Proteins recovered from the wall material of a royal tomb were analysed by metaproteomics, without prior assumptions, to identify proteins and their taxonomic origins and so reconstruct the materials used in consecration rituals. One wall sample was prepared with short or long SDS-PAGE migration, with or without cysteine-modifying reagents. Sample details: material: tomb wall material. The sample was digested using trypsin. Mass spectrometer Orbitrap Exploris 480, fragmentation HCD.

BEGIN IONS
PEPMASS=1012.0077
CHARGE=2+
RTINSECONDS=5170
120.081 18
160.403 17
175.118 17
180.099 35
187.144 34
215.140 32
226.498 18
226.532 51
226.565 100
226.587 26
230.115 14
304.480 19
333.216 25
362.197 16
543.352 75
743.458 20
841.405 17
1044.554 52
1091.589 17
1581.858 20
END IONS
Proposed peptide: TLTQC[Carbamidomethyl]FDLGEDSLPLSVK (0.90)
Mods: carbamidomethylation on C5
Calculated mass: 2021.9980 Da
Intensity explained: 43%
Cleavages seen: 5 of 17
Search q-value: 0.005
Residues the ladder does not order: T1-L2, T3-L8, G9-D11, S12-L13, P14-L15, S16-K18
Assigned peaks: y3 333.216, y5 543.352, y7 743.458, y10 1044.554, b2 215.140, a2 187.144, int TQ 230.115, imm. F 120.081